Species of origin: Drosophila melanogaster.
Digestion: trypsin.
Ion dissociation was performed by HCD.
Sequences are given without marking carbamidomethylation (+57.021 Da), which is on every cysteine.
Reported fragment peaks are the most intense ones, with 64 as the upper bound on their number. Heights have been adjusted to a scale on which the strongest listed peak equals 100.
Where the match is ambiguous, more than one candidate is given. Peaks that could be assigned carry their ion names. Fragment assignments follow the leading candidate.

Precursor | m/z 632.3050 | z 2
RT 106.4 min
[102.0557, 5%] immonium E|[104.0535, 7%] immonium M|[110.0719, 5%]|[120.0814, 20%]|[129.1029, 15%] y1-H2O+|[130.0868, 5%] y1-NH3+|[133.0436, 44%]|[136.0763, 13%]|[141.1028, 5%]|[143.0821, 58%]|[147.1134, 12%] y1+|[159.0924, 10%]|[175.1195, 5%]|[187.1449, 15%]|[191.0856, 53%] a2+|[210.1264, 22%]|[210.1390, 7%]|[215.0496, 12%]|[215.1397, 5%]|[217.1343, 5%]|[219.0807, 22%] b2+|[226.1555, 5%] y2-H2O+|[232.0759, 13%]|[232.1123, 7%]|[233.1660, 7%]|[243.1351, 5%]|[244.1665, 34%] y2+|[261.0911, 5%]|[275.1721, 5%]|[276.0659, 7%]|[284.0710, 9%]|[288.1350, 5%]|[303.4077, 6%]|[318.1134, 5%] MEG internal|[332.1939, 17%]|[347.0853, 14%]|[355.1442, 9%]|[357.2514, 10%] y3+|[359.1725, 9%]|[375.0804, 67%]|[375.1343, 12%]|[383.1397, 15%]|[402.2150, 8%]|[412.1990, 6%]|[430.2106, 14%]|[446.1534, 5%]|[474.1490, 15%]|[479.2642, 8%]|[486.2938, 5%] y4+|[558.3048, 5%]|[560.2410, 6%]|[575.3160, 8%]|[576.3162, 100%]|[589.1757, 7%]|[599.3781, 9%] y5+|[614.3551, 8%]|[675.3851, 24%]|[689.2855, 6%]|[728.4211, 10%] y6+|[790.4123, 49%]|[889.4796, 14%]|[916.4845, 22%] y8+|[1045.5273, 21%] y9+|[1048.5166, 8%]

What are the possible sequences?
SMEGMELELPK
Posterior probability: 0.99
Alternative assignments: none

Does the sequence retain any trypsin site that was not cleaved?
No site was missed.

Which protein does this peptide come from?
Adrenodoxin-like protein 1, mitochondrial (Fdx1, P37193), residues 147 to 157; the same sequence is also encoded elsewhere (other genes: 1).

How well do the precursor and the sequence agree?
Theoretical m/z 632.3016; mass error +5.4 ppm.

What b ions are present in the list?
b2.